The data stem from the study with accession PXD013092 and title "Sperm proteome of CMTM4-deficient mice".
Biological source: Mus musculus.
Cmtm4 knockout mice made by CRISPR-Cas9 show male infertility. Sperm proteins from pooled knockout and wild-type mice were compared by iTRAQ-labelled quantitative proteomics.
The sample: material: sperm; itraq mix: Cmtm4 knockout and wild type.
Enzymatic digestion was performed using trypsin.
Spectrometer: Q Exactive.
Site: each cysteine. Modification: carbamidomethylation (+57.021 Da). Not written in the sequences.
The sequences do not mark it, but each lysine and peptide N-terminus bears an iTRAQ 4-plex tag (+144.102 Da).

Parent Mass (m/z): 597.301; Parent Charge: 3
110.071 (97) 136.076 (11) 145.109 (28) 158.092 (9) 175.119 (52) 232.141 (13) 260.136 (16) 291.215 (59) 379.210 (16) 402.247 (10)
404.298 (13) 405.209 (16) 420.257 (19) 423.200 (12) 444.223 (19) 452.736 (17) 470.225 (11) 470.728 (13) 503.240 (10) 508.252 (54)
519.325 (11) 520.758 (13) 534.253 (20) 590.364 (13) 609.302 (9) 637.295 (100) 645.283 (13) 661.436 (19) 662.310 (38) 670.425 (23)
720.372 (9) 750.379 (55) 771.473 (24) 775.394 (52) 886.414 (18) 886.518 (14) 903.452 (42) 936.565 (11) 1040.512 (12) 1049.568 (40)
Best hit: SFEELHQIQETER, firm, 99%
Monoisotopic mass: 1788.8764 Da; Matched intensity: 64%; Bonds covered: 11 of 12; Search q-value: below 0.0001; Taxon: Mus musculus; Neutral mass: 1788.881 Da
Fragment ions: H immonium (110.071), tag ion (145.109), y1-NH3 (158.092), y1 (175.119), b1 (232.141), b2 (379.210), y3 (405.209), b6 2+ (444.223), b3 (508.252), y8 2+ (520.758), y4 (534.253), a4 (609.302), b4 (637.295), y5-NH3 (645.283), y5 (662.310), b5 (750.379), y6 (775.394), y7 (903.452), y8 (1040.512)